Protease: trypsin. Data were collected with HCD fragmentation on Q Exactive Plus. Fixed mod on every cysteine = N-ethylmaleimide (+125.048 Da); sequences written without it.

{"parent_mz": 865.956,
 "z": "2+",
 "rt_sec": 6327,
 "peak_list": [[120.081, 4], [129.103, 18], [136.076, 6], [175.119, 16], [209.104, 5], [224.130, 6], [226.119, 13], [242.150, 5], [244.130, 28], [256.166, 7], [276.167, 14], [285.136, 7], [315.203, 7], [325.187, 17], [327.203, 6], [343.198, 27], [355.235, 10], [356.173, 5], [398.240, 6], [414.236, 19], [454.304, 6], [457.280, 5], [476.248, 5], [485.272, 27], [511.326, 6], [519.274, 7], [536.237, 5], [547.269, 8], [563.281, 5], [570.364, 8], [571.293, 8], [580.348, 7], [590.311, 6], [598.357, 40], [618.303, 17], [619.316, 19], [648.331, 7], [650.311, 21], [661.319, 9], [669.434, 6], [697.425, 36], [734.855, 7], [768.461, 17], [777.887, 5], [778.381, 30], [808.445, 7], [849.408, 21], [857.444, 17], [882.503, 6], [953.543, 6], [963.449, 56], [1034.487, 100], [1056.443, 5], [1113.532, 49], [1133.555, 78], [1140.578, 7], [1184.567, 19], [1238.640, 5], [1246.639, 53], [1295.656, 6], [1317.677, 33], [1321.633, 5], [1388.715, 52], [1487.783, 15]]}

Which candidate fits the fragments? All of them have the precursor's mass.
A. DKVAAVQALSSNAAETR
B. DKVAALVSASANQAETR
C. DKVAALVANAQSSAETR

C
Tally of matched b and y ions: 13 for A, 16 for B and 23 for C.

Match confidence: confident
Peak identities: {"y1": 175.119, "b2-H2O": 226.119, "int. VAA": 242.150, "b2": 244.130, "int. AAL": 256.166, "y2": 276.167, "a3": 315.203, "b3-H2O": 325.187, "b3": 343.198, "int. VAAL": 355.235, "int. LVAN": 398.240, "b4": 414.236, "a5": 457.280, "y4": 476.248, "b5": 485.272, "y5": 563.281, "a6": 570.364, "b6-H2O": 580.348, "b6": 598.357, "y6": 650.311, "a7": 669.434, "b7": 697.425, "b8": 768.461, "y16 2+": 808.445, "y8": 849.408, "p-NH3 2+": 857.444, "b9": 882.503, "b10": 953.543, "y9": 963.449, "y10": 1034.487, "y11": 1133.555, "b13-NH3": 1238.640, "y12": 1246.639, "y13": 1317.677, "y14": 1388.715, "y15": 1487.783}